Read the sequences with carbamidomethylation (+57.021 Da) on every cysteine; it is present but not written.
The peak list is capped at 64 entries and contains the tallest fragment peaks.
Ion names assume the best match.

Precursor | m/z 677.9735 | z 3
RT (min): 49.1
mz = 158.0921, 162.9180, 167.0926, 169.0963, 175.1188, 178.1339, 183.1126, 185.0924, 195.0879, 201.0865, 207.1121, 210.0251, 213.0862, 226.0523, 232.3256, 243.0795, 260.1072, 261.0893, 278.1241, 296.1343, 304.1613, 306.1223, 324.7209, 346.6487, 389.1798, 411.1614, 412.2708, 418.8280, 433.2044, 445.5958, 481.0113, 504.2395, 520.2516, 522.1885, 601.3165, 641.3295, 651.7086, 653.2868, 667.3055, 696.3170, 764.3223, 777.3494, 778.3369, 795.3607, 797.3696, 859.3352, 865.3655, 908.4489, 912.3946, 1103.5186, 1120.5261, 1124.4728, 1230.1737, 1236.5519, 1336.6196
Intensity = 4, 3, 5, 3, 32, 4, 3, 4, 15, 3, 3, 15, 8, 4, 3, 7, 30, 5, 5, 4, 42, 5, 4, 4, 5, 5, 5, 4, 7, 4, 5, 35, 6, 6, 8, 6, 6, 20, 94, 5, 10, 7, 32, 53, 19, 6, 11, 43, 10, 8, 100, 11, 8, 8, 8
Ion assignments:
* 175.1188 = y1 +R
* 304.1613 = y2 +E
* 433.2044 = y3 +E
* 504.2395 = y4 +A
* 667.3055 = y5 +Y
* 795.3607 = y6 +Q
* 908.4489 = y7 +I
* 1120.5261 = y9 +PD
* 1336.6196 = y11 +TD
* 260.1072 = b2 +MQ
* 696.3170 = b6
* 797.3696 = b7 +T
* 912.3946 = b8 +D
* 1124.4728 = b10 +PD
* 158.0921 = y1-NH3
* 777.3494 = y6-H2O
* 778.3369 = y6-NH3
* 389.1798 = y6-H2O++
* 1103.5186 = y9-NH3
* 243.0795 = b2-NH3
* 167.0926 = GH-CO internal
* 185.0924 = DP-CO internal
* 195.0879 = GH internal
* 201.0865 = AE internal
* 213.0862 = DP internal
* 278.1241 = GHT-H2O internal
* 296.1343 = GHT internal
* 411.1614 = GHTD internal
First choice: MQLEGHTDPDIQYAEER
Confidence: secure, 99%
Other candidates: none
Modifications: none
Calculated mass: 2030.9004 Da
Error: -0.8 ppm
Intensity explained: 78%
Bond coverage: 11 of 16
Residues whose order the peaks leave open: M1-Q2, L3-H6, P9-D10

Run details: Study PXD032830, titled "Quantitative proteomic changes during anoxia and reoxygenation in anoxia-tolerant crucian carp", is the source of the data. Sample conditions: organism: Carassius carassius. Enzyme used for proteolysis: trypsin. The measurements were made on Q Exactive.